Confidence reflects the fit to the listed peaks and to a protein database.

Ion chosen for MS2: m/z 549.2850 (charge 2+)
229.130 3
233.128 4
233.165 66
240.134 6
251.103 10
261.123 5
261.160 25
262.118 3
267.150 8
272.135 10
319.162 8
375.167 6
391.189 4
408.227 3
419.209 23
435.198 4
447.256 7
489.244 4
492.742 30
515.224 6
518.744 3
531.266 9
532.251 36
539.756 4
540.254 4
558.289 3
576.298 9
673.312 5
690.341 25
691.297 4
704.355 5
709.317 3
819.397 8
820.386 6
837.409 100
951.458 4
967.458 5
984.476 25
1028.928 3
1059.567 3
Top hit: LFFNEKGDK
Probability correct: 99%
Also possible: n/a
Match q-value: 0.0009
Protein's organism: Chaetomium thermophilum
Precursor neutral mass: 1096.555 Da
Specificity: one end was not made by the enzyme
Residues whose order the peaks leave open: G7-D8
Fragment assignments: [(837.41, "y7"), (233.17, "a2"), (492.74, "y8++"), (690.34, "y6"), (984.48, "y8"), (261.16, "b2"), (419.21, "y7++"), (576.30, "y5"), (319.16, "y3"), (819.40, "b7-NH3"), (447.26, "y4"), (820.39, "y7-NH3"), (967.46, "y8-NH3"), (673.31, "y6-NH3"), (951.46, "b8"), (558.29, "y5-H2O"), (262.12, "int(FN)"), (408.23, "b3")]

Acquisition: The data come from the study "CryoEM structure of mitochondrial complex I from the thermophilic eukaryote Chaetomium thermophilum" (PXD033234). The sample was prepared from Thermochaetoides thermophila. Sample conditions: material: purified mitochondrial complex I. Proteolysis was carried out with trypsin. Acquisition details: instrument Orbitrap Fusion Lumos, fragmentation HCD.